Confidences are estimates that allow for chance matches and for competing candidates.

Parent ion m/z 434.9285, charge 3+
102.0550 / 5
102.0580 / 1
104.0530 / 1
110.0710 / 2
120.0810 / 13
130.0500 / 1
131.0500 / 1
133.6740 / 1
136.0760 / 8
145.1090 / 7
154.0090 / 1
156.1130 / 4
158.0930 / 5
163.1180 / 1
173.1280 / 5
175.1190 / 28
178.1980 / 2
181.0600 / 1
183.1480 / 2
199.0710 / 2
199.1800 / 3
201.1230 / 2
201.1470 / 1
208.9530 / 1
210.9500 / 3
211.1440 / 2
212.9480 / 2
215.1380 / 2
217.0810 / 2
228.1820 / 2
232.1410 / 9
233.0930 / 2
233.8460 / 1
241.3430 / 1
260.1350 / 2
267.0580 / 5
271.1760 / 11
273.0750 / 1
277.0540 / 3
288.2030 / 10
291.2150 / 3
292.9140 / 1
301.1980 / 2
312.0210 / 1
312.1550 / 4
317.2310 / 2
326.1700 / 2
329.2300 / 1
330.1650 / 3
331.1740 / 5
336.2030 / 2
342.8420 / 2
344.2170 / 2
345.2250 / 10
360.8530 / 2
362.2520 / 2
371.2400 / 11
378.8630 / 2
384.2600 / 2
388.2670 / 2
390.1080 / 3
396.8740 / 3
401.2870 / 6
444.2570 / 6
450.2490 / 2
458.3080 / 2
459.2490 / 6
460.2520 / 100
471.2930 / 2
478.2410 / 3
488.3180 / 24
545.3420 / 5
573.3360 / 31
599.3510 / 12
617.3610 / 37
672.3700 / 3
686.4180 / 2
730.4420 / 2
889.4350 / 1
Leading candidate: (+144.10)-SLDLIESLLR
Assignment confidence: 99%
Elemental formula: C55[13C]3H103N14[15N]O18
Calculated monoisotopic mass: 1301.7677 Da
Matched intensity: 70%
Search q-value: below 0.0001
Source protein: CCR4-NOT transcription complex subunit 1 (Cnot1, Q6ZQ08)
Residues: 450-459
Organism: Mus musculus
Neutral mass: 1301.764 Da
Explained peaks:
mz,ion
102.0550,imm(E)
145.1090,cleaved tag
158.0930,y(1)-NH3
173.1280,internal SL-CO
175.1190,y(1)
199.0710,internal ES-H2O
201.1230,internal SL
201.1470,y(3)++
217.0810,internal ES
232.1410,b(1)
271.1760,y(2)-NH3
288.2030,y(2)
312.1550,internal IES-H2O
317.2310,a(2)
330.1650,internal IES
345.2250,b(2)
384.2600,y(3)-NH3
401.2870,y(3)
460.2520,b(3)
471.2930,y(4)-NH3
488.3180,y(4)
545.3420,a(4)
573.3360,b(4)
599.3510,y(5)-H2O
617.3610,y(5)
686.4180,b(5)
730.4420,y(6)

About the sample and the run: The sample was obtained from Mus musculus. Experimental condition: material: sperm; itraq mix: Cmtm4 knockout and wild type. Enzyme used for proteolysis: trypsin. Run on Q Exactive.